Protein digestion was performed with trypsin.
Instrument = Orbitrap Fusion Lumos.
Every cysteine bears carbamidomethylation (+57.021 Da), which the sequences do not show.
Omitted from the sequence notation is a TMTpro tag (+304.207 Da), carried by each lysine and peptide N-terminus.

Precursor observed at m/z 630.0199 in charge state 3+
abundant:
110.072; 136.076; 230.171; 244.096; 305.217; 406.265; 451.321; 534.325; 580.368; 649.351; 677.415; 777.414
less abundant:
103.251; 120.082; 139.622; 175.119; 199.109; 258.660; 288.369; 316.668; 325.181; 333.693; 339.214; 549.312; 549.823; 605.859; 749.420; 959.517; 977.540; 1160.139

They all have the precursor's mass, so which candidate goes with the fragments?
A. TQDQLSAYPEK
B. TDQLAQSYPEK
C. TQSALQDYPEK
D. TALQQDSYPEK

Option A. How many b and y ions match? 9 for A, 6 for B, 6 for C and 5 for D.

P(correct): 0.99
Fragment ions: 451.321 [y1] | 580.368 [y2] | 677.415 [y3] | 339.214 [y3++] | 406.265 [b1] | 534.325 [b2] | 649.351 [b3] | 777.414 [b4] | 977.540 [b6] | 959.517 [b6-H2O] | 749.420 [a4] | 244.096 [internal-QD] | 136.076 [immonium Y] | 305.217 [intact tag]